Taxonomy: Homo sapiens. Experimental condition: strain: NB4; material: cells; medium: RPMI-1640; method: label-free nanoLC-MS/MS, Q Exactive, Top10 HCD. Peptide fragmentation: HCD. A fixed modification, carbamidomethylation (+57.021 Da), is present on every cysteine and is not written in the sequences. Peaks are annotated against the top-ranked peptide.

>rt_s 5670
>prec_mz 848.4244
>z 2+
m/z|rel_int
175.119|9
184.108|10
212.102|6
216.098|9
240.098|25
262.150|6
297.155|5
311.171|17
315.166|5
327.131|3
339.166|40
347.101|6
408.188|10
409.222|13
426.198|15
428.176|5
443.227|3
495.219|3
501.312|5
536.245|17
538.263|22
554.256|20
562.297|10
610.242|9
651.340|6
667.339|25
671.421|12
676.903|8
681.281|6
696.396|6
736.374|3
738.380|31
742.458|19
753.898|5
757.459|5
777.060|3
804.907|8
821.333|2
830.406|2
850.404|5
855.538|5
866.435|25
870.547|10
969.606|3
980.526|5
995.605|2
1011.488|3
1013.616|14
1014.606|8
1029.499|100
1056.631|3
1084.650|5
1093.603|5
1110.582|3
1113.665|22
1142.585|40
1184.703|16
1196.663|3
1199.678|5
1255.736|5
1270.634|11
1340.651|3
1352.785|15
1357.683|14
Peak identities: 175.119 = y(1); 262.150 = y(2); 409.222 = y(3); 538.263 = y(4); 651.340 = y(5); 738.380 = y(6); 866.435 = y(7); 1029.499 = y(8); 1142.585 = y(9); 1270.634 = y(10); 1357.683 = y(11); 240.098 = b(2); 339.166 = b(3); 426.198 = b(4); 554.256 = b(5); 667.339 = b(6); 830.406 = b(7); 1011.488 = y(8)-18; 1340.651 = y(11)-17; 408.188 = b(4)-18; 536.245 = b(5)-18; 212.102 = a(2); 311.171 = a(3); 216.098 = int(SQ); 297.155 = int(QVS-18); 315.166 = int(QVS); 443.227 = int(QVSQ)
Peptide: [Gln->pyro-Glu]-QQVSQIYQSIEFSR
Match probability: 99%
Calculated mass: 1694.8264 Da
Precursor mass error: +4.6 ppm
Protein: Eukaryotic translation initiation factor 3 subunit A (EIF3A, Q14152)
Location: 441-454
Measured neutral mass: 1694.834 Da